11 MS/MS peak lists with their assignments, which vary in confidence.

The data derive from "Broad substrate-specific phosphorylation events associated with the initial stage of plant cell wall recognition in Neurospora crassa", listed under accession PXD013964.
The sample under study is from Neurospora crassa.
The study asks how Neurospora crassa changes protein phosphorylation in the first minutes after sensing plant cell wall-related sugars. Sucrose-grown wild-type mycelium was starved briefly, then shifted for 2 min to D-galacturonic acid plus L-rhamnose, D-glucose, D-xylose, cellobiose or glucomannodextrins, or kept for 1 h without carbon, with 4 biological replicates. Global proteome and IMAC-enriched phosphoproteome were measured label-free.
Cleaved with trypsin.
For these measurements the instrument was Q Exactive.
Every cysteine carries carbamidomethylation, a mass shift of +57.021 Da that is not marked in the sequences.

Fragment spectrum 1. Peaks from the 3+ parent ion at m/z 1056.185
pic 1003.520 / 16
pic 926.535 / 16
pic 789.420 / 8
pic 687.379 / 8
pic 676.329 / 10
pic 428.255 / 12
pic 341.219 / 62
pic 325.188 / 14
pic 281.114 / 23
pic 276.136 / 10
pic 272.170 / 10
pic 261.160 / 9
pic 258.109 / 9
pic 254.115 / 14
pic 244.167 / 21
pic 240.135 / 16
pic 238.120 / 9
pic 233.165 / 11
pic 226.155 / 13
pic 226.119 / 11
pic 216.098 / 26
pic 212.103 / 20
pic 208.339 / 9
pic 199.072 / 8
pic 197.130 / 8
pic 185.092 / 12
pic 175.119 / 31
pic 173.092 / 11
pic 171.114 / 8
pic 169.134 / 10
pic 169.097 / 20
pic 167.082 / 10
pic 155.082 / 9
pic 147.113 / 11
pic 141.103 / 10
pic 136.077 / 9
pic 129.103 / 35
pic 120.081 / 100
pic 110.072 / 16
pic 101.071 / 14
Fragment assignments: 120.081 [F immonium], 341.219 [y3], 129.103 [y1-H2O], 216.098 [int(GSA)], 244.167 [y2], 926.535 [y9], 101.071 [Q immonium], 226.155 [y2-H2O], 428.255 [y4], 147.113 [y1], 233.165 [a2], 676.329 [b6], 258.109 [int(ADA)], 261.160 [b2], 171.114 [y3²⁺], 789.420 [b7]
Best match: LFQESAIGSADATPSSVMS(ph)PAISNILASPPK
Est. probability: 0.60
Other possibilities: LFQESAIGSADAT(ph)PSSVMSPAISNILASPPK - 0.15; LFQESAIGSADATPSS(ph)VMSPAISNILASPPK - 0.05
Localization is not certain.

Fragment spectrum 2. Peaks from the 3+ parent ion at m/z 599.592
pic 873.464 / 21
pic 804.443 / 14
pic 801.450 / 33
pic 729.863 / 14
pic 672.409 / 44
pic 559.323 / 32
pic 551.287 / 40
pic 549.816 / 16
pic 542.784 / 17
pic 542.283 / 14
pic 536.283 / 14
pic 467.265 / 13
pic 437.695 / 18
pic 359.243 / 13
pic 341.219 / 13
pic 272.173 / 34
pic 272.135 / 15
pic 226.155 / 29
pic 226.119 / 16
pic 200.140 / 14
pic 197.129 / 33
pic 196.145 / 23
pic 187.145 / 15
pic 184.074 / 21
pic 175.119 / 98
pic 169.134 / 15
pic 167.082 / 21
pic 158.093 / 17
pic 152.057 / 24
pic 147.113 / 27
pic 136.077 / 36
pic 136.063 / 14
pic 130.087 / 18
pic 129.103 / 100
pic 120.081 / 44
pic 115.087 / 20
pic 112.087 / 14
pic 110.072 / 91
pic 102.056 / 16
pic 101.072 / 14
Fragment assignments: 175.119 [y1], 110.072 [H immonium], 672.409 [y6], 801.450 [y7], 559.323 [y5], 158.093 [y1-NH3], 102.056 [E immonium], 112.087 [R-NH3 immonium], 101.072 [Q immonium], 359.243 [y3]
Best match: SGSM(ox)S(ph)QNAHEIAEALR
Est. probability: 0.35
Other possibilities: SGS(ph)M(ox)SQNAHEIAEALR - 0.30; S(ph)GSM(ox)SQNAHEIAEALR - 0.20
Localization is not certain.

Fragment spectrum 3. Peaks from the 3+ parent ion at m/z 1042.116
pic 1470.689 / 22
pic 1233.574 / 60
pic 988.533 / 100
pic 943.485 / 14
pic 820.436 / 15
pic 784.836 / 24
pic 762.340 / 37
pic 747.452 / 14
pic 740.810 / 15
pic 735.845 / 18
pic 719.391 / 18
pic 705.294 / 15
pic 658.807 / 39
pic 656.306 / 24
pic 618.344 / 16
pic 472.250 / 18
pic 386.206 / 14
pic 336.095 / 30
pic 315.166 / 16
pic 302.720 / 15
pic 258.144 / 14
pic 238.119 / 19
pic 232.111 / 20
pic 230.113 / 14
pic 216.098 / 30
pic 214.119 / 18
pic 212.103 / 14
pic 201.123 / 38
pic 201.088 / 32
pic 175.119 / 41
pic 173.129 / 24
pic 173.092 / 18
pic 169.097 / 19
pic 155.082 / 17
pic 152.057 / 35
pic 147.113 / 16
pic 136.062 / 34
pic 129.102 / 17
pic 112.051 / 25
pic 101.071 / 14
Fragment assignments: 988.533 [y9], 656.306 [b6-NH3], 472.250 [b4], 719.391 [y6], 129.102 [y1-H2O], 618.344 [y5], 147.113 [y1], 315.166 [int(SNL)], 705.294 [b14-H3PO4²⁺], 740.810 [b15-H3PO4²⁺], 820.436 [y7], 386.206 [y3-H2O], 101.071 [Q immonium], 258.144 [y2-NH3]
Best match: LRSDSNLS(ph)S(ph)SGDAGAAEETQPATTTLEQK
Est. probability: 0.20
Other possibilities: LRSDSNLS(ph)SS(ph)GDAGAAEETQPATTTLEQK - 0.15; LRSDSNLSS(ph)S(ph)GDAGAAEETQPATTTLEQK - 0.10; LRSDS(ph)NLS(ph)SSGDAGAAEETQPATTTLEQK - 0.10
Localization is not certain.

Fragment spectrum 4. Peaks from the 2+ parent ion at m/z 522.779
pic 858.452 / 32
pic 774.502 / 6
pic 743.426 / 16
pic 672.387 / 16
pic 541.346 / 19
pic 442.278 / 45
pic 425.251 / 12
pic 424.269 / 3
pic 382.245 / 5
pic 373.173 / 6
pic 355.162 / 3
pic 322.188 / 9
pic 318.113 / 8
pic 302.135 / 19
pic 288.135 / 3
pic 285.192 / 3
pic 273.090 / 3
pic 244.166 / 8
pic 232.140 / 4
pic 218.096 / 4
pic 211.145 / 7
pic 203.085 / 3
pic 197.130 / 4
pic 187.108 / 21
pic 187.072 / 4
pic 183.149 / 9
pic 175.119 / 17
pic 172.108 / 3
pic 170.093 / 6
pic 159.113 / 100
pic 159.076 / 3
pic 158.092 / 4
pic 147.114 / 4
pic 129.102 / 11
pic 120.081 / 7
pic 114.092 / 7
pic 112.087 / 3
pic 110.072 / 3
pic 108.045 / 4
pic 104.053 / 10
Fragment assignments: 159.113 [a2], 442.278 [y4], 858.452 [y8], 187.108 [b2], 541.346 [y5], 302.135 [b3], 175.119 [y1], 743.426 [y7], 672.387 [y6], 425.251 [y4-NH3], 104.053 [M immonium], 183.149 [int(PI-CO)], 318.113 [int(DAM)], 211.145 [int(PI)], 373.173 [b4], 187.072 [int(DA)], 158.092 [y1-NH3], 197.130 [int(VP)], 232.140 [y2], 355.162 [b4-H2O], 112.087 [R-NH3 immonium], 159.076 [int(DA-CO)], 424.269 [y4-H2O], 203.085 [int(AM)]
Best match: SVDAMVPIGR
Est. probability: 0.99
Residues the ladder does not order: S1-V2, P7-I8

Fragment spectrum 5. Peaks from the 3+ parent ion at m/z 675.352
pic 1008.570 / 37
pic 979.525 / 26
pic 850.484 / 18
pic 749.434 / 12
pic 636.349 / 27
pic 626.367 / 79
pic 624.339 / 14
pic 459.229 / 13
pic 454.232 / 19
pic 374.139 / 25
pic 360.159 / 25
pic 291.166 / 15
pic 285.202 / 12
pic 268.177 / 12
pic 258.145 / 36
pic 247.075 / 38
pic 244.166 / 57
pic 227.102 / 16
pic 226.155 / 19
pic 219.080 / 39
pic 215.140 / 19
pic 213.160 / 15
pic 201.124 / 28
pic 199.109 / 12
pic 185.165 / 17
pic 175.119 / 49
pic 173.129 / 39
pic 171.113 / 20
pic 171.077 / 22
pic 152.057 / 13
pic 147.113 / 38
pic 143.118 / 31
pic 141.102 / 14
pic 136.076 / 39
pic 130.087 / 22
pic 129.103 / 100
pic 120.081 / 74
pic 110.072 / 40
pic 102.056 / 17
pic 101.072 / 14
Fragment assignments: 129.103 [y1-H2O], 219.080 [a2], 136.076 [Y immonium], 247.075 [b2], 147.113 [y1], 258.145 [int(IGS)], 374.139 [int(PEM(ox))], 360.159 [b3], 130.087 [y1-NH3], 454.232 [y4], 102.056 [E immonium], 291.166 [y3], 624.339 [y6], 459.229 [b4]
Best match: DMIVVPEM(ox)IGSVIGIYSGK
Est. probability: 0.90
Residues the ladder does not order: D1-M2, V5-I13, G14-I15, S17-G18

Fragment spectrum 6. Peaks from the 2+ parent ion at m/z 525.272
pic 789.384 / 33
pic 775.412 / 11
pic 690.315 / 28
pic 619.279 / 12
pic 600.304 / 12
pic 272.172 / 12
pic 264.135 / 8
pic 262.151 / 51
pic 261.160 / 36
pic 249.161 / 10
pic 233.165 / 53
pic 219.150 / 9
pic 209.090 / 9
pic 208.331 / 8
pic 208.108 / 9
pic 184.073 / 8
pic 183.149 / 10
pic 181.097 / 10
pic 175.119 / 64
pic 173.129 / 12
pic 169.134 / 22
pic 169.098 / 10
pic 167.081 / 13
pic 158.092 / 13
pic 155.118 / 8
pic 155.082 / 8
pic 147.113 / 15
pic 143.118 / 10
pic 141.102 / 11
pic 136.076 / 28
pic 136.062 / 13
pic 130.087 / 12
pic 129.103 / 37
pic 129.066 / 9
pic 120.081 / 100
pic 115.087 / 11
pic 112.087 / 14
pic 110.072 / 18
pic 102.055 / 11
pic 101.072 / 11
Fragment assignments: 120.081 [F immonium], 175.119 [y1], 233.165 [a2], 262.151 [y2], 261.160 [b2], 789.384 [y8], 690.315 [y7], 112.087 [R-NH3 immonium], 158.092 [y1-NH3], 619.279 [y6], 101.072 [int(AG-CO)], 129.066 [int(AG)]
Best match: IFVANAGDSR
Est. probability: 0.99
Residues the ladder does not order: I1-F2, N5-D8

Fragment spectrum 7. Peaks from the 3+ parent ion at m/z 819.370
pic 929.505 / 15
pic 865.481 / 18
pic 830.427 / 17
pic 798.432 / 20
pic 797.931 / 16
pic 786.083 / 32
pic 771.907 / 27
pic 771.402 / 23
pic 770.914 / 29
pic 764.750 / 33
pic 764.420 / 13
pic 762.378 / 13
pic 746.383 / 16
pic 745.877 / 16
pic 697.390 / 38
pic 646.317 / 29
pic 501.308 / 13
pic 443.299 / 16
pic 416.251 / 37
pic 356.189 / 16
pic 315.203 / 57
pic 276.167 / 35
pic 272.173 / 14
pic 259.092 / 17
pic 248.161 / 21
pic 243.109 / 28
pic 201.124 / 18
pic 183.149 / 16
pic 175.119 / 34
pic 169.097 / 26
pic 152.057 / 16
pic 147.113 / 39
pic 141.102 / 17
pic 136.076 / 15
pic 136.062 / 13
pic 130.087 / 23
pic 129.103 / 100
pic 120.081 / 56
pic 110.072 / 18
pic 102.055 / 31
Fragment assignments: 129.103 [y1-H2O], 315.203 [y3], 147.113 [y1], 102.055 [E immonium], 130.087 [y1-NH3], 798.432 [b8-H3PO4], 201.124 [y2-NH3], 443.299 [y4], 929.505 [y8], 501.308 [b5]
Best match: KSSVVIS(ph)DEEDEEEEEVKPAK
Est. probability: 0.75
Other possibilities: KSS(ph)VVISDEEDEEEEEVKPAK - 0.05; KS(ph)SVVISDEEDEEEEEVKPAK - 0.05
Localization is not certain.

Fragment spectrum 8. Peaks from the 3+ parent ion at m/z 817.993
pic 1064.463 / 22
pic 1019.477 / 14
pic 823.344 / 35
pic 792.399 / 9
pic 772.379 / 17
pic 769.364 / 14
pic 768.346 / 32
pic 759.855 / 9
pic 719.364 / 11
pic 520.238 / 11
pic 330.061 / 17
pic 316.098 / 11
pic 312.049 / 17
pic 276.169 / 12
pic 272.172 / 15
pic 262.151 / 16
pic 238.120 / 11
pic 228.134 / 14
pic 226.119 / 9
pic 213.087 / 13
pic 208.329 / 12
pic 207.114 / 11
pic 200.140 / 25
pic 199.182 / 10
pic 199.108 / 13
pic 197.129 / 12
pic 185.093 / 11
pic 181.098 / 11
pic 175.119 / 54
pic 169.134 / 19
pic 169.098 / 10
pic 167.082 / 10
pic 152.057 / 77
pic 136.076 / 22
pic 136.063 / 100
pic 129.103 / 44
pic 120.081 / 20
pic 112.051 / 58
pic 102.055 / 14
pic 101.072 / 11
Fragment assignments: 175.119 [y1], 823.344 [y7], 120.081 [F immonium], 1019.477 [y9], 102.055 [E immonium], 276.169 [b2], 101.072 [Q immonium], 520.238 [y4]
Best match: KFDSQDDDEATT(ph)PVSTDETDR
Est. probability: 0.55
Other possibilities: KFDSQDDDEAT(ph)TPVSTDETDR - 0.20; KFDS(ph)QDDDEATTPVSTDETDR - 0.15
Localization is not certain.

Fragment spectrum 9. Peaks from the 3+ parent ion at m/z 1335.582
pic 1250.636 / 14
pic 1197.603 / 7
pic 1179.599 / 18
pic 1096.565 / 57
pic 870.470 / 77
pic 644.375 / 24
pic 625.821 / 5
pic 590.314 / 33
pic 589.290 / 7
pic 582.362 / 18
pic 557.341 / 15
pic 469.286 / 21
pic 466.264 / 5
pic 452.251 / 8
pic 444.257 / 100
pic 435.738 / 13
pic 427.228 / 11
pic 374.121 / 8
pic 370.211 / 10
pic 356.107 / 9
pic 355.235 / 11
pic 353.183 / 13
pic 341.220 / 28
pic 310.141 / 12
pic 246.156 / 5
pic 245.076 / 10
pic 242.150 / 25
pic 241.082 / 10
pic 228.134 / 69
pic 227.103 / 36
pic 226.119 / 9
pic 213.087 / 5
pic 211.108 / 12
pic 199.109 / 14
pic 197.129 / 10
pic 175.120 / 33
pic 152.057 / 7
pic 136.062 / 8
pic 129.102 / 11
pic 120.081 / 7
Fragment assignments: 444.257 [y4], 870.470 [y8], 228.134 [b2], 1096.565 [y10], 227.103 [int(PE)], 175.120 [y1], 341.220 [b3], 242.150 [int(QI)], 644.375 [y6], 1179.599 [y11-H3PO4], 582.362 [b5], 557.341 [y5], 1250.636 [y12-H3PO4], 199.109 [int(PT)], 435.738 [y8²⁺], 211.108 [b2-NH3], 427.228 [y4-NH3], 355.235 [int(IQL)], 245.076 [int(ED)], 370.211 [int(QIQ)], 356.107 [int(EED-H2O)], 374.121 [int(EED)], 452.251 [b4-NH3], 246.156 [y2], 625.821 [y12-H3PO4²⁺]
Best match: VQIQLPELEEEDEEEEDEEDSAAAT(ph)PEPESLPTAR
Est. probability: 0.90
Residues the ladder does not order: V1-Q2, Q4-L5, P6-T25, P26-E27, P28-E29, P32-T33

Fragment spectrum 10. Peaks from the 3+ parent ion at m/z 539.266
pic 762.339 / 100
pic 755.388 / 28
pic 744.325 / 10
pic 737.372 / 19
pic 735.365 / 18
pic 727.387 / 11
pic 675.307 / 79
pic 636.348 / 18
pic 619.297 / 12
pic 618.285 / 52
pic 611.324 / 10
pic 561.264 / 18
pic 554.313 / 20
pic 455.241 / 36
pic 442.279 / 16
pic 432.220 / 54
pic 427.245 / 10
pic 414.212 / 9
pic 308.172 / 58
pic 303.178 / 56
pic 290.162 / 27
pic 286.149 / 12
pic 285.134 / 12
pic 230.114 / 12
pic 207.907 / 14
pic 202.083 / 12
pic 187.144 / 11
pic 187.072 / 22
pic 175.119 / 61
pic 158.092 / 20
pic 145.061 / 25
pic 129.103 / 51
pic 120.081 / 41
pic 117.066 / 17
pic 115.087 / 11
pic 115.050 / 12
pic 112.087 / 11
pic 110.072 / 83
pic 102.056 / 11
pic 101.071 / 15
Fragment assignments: 762.339 [y8], 110.072 [H immonium], 675.307 [y7], 175.119 [y1], 308.172 [b3], 303.178 [y3], 432.220 [y4], 618.285 [y6], 120.081 [F immonium], 455.241 [b4], 755.388 [b8], 290.162 [b3-H2O], 145.061 [int(GS)], 187.072 [int(GE)], 554.313 [b5], 158.092 [y1-NH3], 737.372 [b8-H2O], 561.264 [y5], 117.066 [int(GS-CO)], 286.149 [y3-NH3], 285.134 [int(HF)], 202.083 [int(GSG)], 115.050 [int(GG)], 102.056 [E immonium], 727.387 [a8], 112.087 [R-NH3 immonium], 427.245 [a4], 744.325 [y8-H2O], 414.212 [y4-H2O]
Best match: GLHFVGSGVSGGEEGAR
Est. probability: 0.99
Residues the ladder does not order: G1-H3, G6-G8, G15-A16

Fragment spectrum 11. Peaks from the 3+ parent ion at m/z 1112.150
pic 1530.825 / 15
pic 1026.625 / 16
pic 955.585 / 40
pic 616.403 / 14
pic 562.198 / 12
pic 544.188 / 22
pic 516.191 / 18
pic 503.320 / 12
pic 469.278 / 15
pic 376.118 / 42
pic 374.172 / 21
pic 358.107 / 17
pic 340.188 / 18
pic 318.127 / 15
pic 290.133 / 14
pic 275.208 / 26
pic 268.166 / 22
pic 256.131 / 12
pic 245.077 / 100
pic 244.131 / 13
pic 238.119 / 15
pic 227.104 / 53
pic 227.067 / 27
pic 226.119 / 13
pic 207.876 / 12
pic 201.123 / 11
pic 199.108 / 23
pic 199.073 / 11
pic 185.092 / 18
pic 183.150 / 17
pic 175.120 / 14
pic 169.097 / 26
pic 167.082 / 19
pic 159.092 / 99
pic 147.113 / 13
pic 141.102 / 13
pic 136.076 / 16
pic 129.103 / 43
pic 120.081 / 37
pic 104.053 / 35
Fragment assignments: 245.077 [b2], 159.092 [W immonium], 227.104 [int(PE)], 129.103 [y1-H2O], 376.118 [b3], 955.585 [y8], 120.081 [F immonium], 104.053 [M immonium], 227.067 [b2-H2O], 169.097 [int(AP)], 275.208 [y2], 199.108 [int(PE-CO)], 544.188 [b4-H2O], 374.172 [int(PEF)], 340.188 [int(PEI)], 358.107 [b3-H2O], 136.076 [Y immonium], 1026.625 [y9], 318.127 [int(MW)], 1530.825 [y13], 290.133 [int(STT)], 616.403 [y5], 147.113 [y1], 141.102 [int(AP-CO)], 244.131 [int(DK)], 503.320 [y4], 562.198 [b4]
Best match: EDMWYGSTTSTFCGT(ph)PEFMAPEILLDKK
Est. probability: 0.50
Other possibilities: EDMWYGS(ph)TTSTFCGTPEFMAPEILLDKK - 0.10; EDMWYGSTTS(ph)TFCGTPEFMAPEILLDKK - 0.10; EDMWYGSTTST(ph)FCGTPEFMAPEILLDKK - 0.05
Localization is not certain.